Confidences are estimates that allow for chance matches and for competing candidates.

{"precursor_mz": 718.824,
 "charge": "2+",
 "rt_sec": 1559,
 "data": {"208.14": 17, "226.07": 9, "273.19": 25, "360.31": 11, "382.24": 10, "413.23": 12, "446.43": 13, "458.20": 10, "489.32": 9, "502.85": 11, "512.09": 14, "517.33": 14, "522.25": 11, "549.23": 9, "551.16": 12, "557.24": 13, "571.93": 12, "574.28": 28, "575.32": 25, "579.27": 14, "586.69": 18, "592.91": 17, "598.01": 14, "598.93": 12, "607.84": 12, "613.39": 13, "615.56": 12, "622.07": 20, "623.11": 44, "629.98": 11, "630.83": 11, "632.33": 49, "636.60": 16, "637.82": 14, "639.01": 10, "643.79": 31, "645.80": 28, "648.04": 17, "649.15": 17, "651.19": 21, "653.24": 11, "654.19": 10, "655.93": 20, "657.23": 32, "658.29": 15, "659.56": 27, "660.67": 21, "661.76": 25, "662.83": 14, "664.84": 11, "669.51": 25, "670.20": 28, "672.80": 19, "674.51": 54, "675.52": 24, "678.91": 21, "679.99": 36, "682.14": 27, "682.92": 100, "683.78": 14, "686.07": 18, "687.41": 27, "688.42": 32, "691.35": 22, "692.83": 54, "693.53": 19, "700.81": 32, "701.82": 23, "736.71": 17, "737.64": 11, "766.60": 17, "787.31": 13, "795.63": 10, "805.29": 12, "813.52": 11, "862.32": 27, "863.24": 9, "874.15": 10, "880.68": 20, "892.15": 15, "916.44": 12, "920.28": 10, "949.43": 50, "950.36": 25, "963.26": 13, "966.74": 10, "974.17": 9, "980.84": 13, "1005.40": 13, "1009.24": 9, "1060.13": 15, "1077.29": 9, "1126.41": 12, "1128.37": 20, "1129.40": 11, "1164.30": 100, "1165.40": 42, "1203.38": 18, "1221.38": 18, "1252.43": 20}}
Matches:
1. [+57.0215]-SQSQSTEDADLAK	0.45
Peak identities:
- b2, 273.19
- b3, 360.31
- y4, 446.43
- y5, 517.33
- b5-H2O, 557.24
- y6, 632.33
- b7-H2O, 787.31
- b7, 805.29
- y8, 862.32
- y8 13C, 863.24
- b8, 920.28
- y9, 949.43
- y9 13C, 950.36
- y11, 1164.30
- y11 13C, 1165.40

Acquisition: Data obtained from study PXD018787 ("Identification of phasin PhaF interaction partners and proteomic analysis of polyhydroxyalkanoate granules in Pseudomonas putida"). Taxonomy: Pseudomonas putida KT2440. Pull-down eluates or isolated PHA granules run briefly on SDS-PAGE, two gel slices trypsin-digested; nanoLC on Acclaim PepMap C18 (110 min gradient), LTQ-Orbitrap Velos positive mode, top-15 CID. The sample: strain: KT2440; material: PHA granules; medium: M63 nitrogen-limited minimal medium with 15 mM sodium octanoate; time: 24 hours; extract: glycerol gradient granule isolation. The sample was digested using trypsin. Data were collected with CID fragmentation on LTQ Orbitrap Velos. Expect fragment mass errors of up to 0.5 m/z.